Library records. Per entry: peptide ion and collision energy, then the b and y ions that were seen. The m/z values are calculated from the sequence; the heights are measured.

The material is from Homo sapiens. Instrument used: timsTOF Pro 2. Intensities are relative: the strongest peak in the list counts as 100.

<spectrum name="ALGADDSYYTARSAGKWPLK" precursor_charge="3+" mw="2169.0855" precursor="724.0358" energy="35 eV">
<moz>242.150 357.250 543.241 543.329 557.330 607.854 630.273 689.385 721.831 728.445 770.917 814.433 871.947 886.515 929.460 964.979 993.489 1050.031</moz>
<y>62 100 56 22 72 42 68 65 6 31 55 72 38 75 81 73 64 44</y>
<ann>"b3" "y3" "b6" "y4" "y10²⁺" "y11²⁺" "b7" "y12²⁺" "b14²⁺" "y6" "y13²⁺" "y14²⁺" "y15²⁺" "y8" "y16²⁺" "y17²⁺" "y18²⁺" "y19²⁺"</ann>
</spectrum>

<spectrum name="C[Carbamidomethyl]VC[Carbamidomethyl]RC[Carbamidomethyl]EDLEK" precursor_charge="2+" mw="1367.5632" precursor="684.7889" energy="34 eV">
<moz>276.155 793.340 865.311 949.441 980.338 1093.422 1109.471 1222.465</moz>
<y>100 56 45 43 77 53 50 23</y>
<ann>"y2" "y6" "b6" "y7" "b7" "b8" "y8" "b9"</ann>
</spectrum>

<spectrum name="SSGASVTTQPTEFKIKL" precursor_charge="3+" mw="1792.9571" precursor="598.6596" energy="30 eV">
<moz>303.130 390.162 488.297 489.230 590.278 602.850 648.444 653.374 691.326 702.909 746.424 777.487 781.943 810.454 853.970 878.535 975.587 1103.646 1204.694 1305.741 1491.842</moz>
<y>29 30 65 37 26 44 28 46 30 53 100 27 39 79 54 24 40 12 3 17 20</y>
<ann>"b4" "b5" "y8²⁺" "b6" "b7" "y10²⁺" "y5" "y11²⁺" "b8" "y12²⁺" "y13²⁺" "y6" "y14²⁺" "y15²⁺" "y16²⁺" "y7" "y8" "y9" "y10" "y11" "y13"</ann>
</spectrum>

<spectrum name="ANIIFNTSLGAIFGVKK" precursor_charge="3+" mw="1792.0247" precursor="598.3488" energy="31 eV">
<moz>275.208 299.171 374.276 410.258 412.255 431.298 559.324 560.840 578.366 617.861 673.367 691.396 691.450 747.938 762.487 774.414 804.480 819.509 861.446 932.593 1019.625 1102.589 1120.672 1234.715</moz>
<y>38 31 37 73 49 28 40 62 100 15 29 87 30 37 36 53 55 82 54 43 29 28 4 31</y>
<ann>"y2" "b3" "y3" "y8²⁺" "b4" "y4" "b5" "y11²⁺" "y5" "y12²⁺" "b6" "y13²⁺" "y6" "y14²⁺" "y7" "b7" "y15²⁺" "y8" "b8" "y9" "y10" "b11" "y11" "y12"</ann>
</spectrum>

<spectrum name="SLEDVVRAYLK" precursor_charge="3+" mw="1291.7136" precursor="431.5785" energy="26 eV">
<moz>482.285 546.806 603.348 749.467 848.535 963.562</moz>
<y>49 49 100 39 46 39</y>
<ann>"y8²⁺" "y9²⁺" "y10²⁺" "y6" "y7" "y8"</ann>
</spectrum>

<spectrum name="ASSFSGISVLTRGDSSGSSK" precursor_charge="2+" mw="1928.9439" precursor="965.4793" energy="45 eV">
<moz>234.145 537.230 552.262 650.314 1193.612 1280.644 1378.696 1609.782</moz>
<y>77 100 67 29 26 72 52 57</y>
<ann>"y2" "b6" "y6" "b7" "y12" "y13" "b14" "b17"</ann>
</spectrum>

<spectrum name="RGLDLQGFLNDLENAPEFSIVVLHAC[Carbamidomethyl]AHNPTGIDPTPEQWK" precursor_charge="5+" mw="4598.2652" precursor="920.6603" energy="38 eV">
<moz>370.706 444.240 500.782 555.325 557.804 585.793 615.317 683.383 736.381 740.405 788.394 793.402 810.394 828.921 885.446 887.473 1000.473 1000.557 1015.503 1029.976 1086.518 1115.561 1136.052 1170.579 1185.587 1229.627 1342.711 1471.754 1472.227</moz>
<y>63 86 61 33 65 72 100 30 70 47 55 48 44 69 67 90 33 28 76 37 15 30 55 45 47 47 21 35 59</y>
<ann>"b7²⁺" "b8²⁺" "b9²⁺" "b5" "b10²⁺" "y10²⁺" "b11²⁺" "b6" "b13²⁺" "b7" "y6" "b14²⁺" "y14²⁺" "b15²⁺" "y7" "b8" "y8" "b9" "b18²⁺" "y18²⁺" "y19²⁺" "b20²⁺" "y20²⁺" "y10" "y21²⁺" "b11" "b12" "b13" "y26²⁺"</ann>
</spectrum>

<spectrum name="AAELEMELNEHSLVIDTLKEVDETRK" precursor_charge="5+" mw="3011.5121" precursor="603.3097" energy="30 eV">
<moz>272.124 385.208 404.262 438.725 502.772 514.251 533.304 609.838 645.291 648.331 667.352 723.894 747.400 829.970 840.419 873.486 876.442 887.418 942.015 1004.537 1006.537 1063.558 1120.100 1184.621 1679.831</moz>
<y>86 39 38 8 28 37 39 42 36 37 52 35 100 32 26 42 66 21 34 16 15 30 31 33 4</y>
<ann>"b3" "b4" "y3" "y7²⁺" "y8²⁺" "b5" "y4" "y10²⁺" "b6" "y5" "y11²⁺" "y12²⁺" "y6" "y14²⁺" "b15²⁺" "y15²⁺" "y7" "b8" "y16²⁺" "y8" "y17²⁺" "y18²⁺" "y19²⁺" "y20²⁺" "b15"</ann>
</spectrum>

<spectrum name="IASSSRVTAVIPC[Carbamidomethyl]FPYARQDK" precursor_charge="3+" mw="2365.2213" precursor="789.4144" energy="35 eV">
<moz>437.243 439.230 486.777 543.319 641.306 697.848 745.395 780.400 873.479 877.453 972.547 1024.521 1053.052 1085.631 1127.076 1184.552 1281.604 1342.715</moz>
<y>100 69 99 58 24 50 45 63 34 65 51 48 85 61 27 44 72 35</y>
<ann>"b9²⁺" "y7²⁺" "b10²⁺" "b11²⁺" "y10²⁺" "y11²⁺" "b14²⁺" "y6" "b9" "y7" "b10" "y8" "b19²⁺" "b11" "y20²⁺" "y9" "y10" "b13"</ann>
</spectrum>

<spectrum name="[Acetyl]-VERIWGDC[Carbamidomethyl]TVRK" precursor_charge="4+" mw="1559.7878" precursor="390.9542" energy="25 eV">
<moz>270.661 332.184 402.282 418.208 427.230 503.330 663.361 778.388 783.415 835.409</moz>
<y>52 45 10 30 29 100 40 36 26 30</y>
<ann>"b4²⁺" "y5²⁺" "y3" "y7²⁺" "b3" "y4" "y5" "y6" "b6" "y7"</ann>
</spectrum>

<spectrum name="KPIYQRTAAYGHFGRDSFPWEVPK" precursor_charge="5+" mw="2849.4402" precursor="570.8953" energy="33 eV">
<moz>226.155 244.166 339.239 343.234 472.277 479.777 502.302 596.827 625.338 630.822 658.356 659.333 693.867 732.867 755.409 829.907 902.477 911.439 931.476 974.992 982.476 989.509 1029.584 1048.527 1104.536 1190.093 1254.614</moz>
<y>75 41 46 23 58 100 40 49 52 52 47 37 34 32 28 42 31 89 5 46 35 25 51 57 31 15 38</y>
<ann>"b2" "y2" "b3" "y3" "y4" "b8²⁺" "b4" "b10²⁺" "b11²⁺" "y10²⁺" "y5" "y11²⁺" "b12²⁺" "y12²⁺" "y6" "y14²⁺" "y7" "y15²⁺" "b16²⁺" "b17²⁺" "y17²⁺" "y8" "b9" "b18²⁺" "y9" "b20²⁺" "b21²⁺"</ann>
</spectrum>